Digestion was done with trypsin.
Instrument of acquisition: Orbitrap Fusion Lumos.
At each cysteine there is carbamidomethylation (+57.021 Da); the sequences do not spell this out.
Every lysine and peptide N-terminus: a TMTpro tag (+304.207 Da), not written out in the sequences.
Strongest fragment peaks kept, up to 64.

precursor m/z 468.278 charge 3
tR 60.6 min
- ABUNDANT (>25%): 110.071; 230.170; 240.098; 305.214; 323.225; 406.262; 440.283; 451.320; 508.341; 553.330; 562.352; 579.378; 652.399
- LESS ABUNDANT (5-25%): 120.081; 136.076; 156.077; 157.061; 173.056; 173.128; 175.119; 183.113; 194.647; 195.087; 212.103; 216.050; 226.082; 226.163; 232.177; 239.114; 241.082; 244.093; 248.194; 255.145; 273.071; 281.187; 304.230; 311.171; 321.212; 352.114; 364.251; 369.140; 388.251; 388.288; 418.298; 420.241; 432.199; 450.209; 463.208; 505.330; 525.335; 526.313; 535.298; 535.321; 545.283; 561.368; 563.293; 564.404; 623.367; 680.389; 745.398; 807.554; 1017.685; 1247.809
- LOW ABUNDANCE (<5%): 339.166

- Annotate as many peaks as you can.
  immonium F (120.081); y1++ (226.163); internal AGD (244.093); whole tag (305.214); b1 (406.262); y1 (451.320); y2 (508.341); a2 (525.335); b2-H2O (535.321); b2 (553.330); y3 (623.367); b3 (652.399); y4 (680.389)

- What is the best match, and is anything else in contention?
    TFVAGDGK, probability 99%

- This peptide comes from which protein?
  Glia-derived nexin (Serpine2, Q07235), residues 206 to 213.